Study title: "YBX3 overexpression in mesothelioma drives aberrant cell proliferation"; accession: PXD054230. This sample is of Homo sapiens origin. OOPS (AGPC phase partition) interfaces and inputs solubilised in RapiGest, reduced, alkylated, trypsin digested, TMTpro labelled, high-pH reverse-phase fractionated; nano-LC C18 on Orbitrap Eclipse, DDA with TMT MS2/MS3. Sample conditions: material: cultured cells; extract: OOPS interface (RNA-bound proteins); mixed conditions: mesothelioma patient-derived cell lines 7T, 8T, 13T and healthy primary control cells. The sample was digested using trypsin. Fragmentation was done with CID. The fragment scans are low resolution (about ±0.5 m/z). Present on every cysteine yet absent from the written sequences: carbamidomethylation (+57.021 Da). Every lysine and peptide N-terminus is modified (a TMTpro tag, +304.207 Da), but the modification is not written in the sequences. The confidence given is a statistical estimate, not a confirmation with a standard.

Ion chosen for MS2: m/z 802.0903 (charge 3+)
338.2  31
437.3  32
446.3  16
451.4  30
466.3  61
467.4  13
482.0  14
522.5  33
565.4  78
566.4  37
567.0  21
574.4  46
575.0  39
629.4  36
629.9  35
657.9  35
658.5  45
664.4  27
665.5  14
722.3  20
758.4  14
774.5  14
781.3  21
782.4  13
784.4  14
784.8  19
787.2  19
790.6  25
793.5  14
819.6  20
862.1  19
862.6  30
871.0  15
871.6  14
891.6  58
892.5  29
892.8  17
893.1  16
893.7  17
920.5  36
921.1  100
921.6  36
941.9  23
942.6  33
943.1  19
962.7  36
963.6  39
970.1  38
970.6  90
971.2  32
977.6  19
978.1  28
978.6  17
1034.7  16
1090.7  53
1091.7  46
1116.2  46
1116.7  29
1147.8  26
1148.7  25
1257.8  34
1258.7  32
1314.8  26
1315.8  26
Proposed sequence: LSWTVAQGPFDSFVVQYR [90%]
Formula: C107[13C]7H167N25[15N]2O30
Calculated monoisotopic mass: 2403.2548 Da
Mass error: -2.4 ppm
Bonds covered: 8 of 17
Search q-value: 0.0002
Protein's organism: Homo sapiens
Measured neutral mass: 2403.249 Da
Stretches of unproven order: L1-V5, P9-F13, Y17-R18
Labelled peaks:
| m/z | ion |
|---|---|
| 338.2 | y2 |
| 466.3 | y3 |
| 467.4 | y3+i |
| 565.4 | y4 |
| 566.4 | y4+i |
| 629.4 | y10^2 |
| 657.9 | y11^2 |
| 664.4 | y5 |
| 665.5 | y5+i |
| 722.3 | y12^2 |
| 774.5 | b4-18 |
| 793.5 | y6-18 |
| 862.1 | b13-18^2 |
| 871.0 | b13^2 |
| 891.6 | b5 |
| 892.5 | b5+i |
| 920.5 | b14^2 |
| 962.7 | b6 |
| 970.1 | b15^2 |
| 1090.7 | b7 |
| 1091.7 | b7+i |
| 1147.8 | b8 |
| 1257.8 | y10 |
| 1258.7 | y10+i |
| 1314.8 | y11 |
| 1315.8 | y11+i |